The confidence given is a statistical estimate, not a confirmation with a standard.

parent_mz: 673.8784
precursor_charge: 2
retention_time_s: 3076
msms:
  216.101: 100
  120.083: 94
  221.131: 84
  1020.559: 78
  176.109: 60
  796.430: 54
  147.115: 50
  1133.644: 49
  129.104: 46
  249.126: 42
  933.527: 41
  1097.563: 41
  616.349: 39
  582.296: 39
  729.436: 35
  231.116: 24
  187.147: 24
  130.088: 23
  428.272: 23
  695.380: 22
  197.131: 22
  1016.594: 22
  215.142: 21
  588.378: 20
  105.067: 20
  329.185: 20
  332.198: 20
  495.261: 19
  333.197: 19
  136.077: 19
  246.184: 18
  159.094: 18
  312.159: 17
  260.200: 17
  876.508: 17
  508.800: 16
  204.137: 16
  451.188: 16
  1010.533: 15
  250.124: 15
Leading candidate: (pyro)-QLLEEYKAEIK (low); or KMTEINLEQLK (very low)
The fragments do not clearly separate these candidates.
Measured neutral mass: 1345.742 Da
Interpreted peaks (top candidate): 147.12 [y1 +K], 260.20 [y2 +I], 588.38 [y5 +KAE], 130.09 [y1-17], 197.13 [a2], 136.08 [Imm-Y]

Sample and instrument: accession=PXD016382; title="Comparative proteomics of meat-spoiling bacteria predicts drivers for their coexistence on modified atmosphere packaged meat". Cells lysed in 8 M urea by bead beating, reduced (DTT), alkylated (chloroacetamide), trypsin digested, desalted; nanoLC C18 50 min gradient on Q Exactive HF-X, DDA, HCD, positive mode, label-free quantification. Experimental condition: material: bacterial cells; medium: meat simulation medium; time: exponential growth phase. Digestion protease: trypsin. Recorded with HCD fragmentation (instrument: Q Exactive HF-X).